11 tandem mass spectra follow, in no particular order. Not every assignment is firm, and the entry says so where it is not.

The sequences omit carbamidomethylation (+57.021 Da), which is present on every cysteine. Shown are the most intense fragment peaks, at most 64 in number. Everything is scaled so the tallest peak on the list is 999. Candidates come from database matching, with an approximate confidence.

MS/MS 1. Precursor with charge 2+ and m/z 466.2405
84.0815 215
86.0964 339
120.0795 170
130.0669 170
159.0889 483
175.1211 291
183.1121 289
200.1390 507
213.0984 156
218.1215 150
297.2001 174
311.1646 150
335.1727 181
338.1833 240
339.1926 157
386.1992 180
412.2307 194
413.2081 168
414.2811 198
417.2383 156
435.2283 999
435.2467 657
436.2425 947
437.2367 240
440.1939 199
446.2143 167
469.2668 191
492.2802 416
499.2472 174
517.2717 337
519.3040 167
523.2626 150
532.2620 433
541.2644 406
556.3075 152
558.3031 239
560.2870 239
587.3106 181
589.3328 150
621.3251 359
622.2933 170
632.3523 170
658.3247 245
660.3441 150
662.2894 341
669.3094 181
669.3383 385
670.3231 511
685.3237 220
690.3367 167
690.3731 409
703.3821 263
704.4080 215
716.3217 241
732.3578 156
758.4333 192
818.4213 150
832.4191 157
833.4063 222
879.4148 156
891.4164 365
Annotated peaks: 175.1211 = y1 | 832.4191 = y7 | 386.1992 = b4 | 523.2626 = b5 | 670.3231 = b6 | 200.1390 = a2 | 120.0795 = F immonium
Peptide matches: {"VQGTHFSR": 0.45}

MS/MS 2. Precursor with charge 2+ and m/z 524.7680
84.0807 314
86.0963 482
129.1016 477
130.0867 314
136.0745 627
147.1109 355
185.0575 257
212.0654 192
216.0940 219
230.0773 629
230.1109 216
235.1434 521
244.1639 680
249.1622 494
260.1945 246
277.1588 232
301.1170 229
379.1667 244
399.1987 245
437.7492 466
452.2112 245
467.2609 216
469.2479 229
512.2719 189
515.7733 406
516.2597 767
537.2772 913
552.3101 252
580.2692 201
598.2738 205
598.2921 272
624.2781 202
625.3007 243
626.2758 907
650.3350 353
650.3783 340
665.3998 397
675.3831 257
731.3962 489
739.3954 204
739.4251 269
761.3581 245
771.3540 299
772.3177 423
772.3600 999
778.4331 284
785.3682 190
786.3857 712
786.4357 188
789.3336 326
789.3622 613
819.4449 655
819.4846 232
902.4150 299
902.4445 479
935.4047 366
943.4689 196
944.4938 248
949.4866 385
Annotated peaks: no assignments
Peptide matches: unassigned

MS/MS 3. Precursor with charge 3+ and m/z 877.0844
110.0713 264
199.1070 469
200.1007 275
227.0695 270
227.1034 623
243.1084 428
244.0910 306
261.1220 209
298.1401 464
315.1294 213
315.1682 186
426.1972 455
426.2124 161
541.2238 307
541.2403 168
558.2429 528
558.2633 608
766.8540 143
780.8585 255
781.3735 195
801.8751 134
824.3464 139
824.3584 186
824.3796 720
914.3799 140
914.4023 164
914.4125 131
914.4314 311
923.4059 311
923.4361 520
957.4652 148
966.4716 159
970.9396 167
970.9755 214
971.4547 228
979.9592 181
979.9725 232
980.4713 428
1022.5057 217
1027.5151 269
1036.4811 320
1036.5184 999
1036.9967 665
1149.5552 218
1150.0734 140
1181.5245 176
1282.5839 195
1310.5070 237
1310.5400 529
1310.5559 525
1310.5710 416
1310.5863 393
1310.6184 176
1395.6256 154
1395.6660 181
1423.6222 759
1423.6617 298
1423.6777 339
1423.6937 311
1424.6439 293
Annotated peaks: no assignments
Peptide matches: none found

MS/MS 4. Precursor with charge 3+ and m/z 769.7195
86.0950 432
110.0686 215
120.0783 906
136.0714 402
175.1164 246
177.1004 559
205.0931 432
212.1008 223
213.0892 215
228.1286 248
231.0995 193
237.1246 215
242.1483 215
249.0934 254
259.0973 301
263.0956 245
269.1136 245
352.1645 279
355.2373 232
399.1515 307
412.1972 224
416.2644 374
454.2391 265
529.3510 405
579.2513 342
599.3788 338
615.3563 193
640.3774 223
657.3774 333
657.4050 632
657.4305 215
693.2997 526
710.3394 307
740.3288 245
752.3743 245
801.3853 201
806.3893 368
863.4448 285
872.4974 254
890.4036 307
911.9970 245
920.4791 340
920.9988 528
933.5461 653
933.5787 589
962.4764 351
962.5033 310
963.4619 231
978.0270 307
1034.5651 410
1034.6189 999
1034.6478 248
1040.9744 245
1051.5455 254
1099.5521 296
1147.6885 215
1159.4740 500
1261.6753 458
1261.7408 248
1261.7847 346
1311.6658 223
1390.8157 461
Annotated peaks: no assignments
Peptide matches: unassigned

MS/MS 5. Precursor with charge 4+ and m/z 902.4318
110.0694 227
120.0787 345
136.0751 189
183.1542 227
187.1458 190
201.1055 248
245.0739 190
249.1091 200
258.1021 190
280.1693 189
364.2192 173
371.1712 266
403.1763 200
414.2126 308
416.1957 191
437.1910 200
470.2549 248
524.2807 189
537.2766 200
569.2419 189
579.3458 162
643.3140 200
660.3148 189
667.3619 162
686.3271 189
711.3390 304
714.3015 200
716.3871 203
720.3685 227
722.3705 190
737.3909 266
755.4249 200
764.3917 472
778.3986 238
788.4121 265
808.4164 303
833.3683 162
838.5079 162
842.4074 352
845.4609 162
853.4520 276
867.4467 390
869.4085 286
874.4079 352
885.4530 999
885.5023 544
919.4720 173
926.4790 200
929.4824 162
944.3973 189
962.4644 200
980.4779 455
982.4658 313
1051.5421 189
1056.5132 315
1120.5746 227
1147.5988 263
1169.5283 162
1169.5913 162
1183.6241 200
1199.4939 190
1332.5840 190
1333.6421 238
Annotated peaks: no assignments
Peptide matches: unassigned

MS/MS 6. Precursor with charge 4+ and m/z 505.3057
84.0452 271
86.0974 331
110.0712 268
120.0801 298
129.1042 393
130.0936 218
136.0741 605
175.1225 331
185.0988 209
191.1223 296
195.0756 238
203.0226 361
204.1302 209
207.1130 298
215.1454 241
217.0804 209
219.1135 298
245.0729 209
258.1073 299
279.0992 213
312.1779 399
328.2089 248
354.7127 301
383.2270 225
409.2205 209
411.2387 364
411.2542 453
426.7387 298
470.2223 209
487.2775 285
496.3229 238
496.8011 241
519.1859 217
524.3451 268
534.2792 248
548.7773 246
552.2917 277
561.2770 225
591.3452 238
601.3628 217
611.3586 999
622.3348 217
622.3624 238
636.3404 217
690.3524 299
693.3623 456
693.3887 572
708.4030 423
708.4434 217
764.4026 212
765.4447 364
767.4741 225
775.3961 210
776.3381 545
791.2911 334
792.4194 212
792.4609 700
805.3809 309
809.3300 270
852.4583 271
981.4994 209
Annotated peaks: no assignments
Peptide matches: unknown

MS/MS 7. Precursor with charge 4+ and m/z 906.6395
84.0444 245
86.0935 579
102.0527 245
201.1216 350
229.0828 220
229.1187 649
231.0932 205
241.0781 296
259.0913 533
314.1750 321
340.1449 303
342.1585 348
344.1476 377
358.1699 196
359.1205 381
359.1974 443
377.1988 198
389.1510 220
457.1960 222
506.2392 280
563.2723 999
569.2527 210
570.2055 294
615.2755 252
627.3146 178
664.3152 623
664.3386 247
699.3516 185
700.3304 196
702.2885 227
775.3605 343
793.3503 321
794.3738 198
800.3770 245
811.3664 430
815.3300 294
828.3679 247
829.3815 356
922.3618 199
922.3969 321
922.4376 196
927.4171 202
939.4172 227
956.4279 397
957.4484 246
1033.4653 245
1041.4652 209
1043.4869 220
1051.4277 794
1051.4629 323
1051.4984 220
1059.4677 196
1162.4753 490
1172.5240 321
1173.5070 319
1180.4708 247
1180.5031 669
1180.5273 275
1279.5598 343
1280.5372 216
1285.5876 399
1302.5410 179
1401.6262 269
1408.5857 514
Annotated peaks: no assignments
Peptide matches: unknown

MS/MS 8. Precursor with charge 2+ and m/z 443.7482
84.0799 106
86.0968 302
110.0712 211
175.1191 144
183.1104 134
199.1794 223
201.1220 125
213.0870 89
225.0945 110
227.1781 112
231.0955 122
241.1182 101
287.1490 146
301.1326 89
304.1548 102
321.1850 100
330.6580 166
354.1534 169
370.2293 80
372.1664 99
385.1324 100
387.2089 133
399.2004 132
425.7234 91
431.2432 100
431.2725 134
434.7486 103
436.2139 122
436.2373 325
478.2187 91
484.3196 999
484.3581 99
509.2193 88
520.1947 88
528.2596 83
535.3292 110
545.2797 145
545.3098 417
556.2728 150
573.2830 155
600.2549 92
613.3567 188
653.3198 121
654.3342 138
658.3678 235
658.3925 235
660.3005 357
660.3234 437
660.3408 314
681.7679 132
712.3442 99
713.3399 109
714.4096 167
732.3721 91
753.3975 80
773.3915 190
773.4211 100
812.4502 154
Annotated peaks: 175.1191 = y1 | 436.2373 = y4 | 573.2830 = y5 | 287.1490 = y5²⁺ | 660.3234 = y6 | 330.6580 = y6²⁺ | 773.3915 = y7 | 387.2089 = y7²⁺ | 227.1781 = b2 | 556.2728 = y5-NH3 | 199.1794 = a2 | 434.7486 = precursor-H2O²⁺ | 86.0968 = L/I immonium | 110.0712 = H immonium
Peptide matches: {"ILSHGGFR": 0.70}

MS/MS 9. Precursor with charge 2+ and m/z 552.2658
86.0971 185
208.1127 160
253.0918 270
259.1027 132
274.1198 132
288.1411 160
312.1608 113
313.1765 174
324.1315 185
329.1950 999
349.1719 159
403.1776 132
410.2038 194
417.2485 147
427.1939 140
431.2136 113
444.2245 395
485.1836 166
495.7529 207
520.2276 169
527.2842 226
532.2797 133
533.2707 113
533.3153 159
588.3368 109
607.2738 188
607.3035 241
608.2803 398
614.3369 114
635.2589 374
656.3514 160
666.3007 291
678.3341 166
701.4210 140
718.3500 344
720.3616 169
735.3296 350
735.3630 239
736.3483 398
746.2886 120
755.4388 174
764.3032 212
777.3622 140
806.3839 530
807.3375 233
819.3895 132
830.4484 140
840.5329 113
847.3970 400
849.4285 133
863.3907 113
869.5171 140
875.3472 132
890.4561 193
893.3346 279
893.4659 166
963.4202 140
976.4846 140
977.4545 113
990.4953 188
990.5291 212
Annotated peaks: no assignments
Peptide matches: none found

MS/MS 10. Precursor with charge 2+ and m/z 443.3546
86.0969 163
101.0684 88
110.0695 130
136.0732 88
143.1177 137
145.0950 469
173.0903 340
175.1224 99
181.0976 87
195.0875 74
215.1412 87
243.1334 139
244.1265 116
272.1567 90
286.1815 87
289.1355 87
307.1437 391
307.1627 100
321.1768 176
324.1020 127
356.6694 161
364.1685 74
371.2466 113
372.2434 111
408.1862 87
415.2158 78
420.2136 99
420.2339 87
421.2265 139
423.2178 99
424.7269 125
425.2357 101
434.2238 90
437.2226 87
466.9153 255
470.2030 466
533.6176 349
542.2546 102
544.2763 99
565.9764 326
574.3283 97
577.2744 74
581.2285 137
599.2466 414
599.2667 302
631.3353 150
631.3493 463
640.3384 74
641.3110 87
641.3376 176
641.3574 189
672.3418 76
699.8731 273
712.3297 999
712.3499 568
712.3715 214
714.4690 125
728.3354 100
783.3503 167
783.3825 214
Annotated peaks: no assignments
Peptide matches: not identified

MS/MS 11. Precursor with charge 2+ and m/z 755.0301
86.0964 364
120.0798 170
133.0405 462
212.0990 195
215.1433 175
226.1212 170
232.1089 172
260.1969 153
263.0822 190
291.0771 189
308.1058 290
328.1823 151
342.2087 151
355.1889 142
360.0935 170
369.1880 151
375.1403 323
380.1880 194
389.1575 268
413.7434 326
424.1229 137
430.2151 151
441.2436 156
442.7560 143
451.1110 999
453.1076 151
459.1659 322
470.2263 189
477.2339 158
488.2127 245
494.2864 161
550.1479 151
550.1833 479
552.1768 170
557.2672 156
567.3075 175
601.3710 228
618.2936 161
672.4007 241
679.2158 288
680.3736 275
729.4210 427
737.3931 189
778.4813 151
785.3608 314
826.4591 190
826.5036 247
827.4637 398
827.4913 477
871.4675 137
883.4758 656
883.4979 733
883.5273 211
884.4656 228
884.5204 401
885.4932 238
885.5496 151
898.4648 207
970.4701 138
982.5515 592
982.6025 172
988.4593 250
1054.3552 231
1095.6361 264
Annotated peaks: no assignments
Peptide matches: unidentified

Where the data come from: organism=Homo sapiens. Enzymatic digestion was performed using trypsin. Acquisition was done on TripleTOF 5600.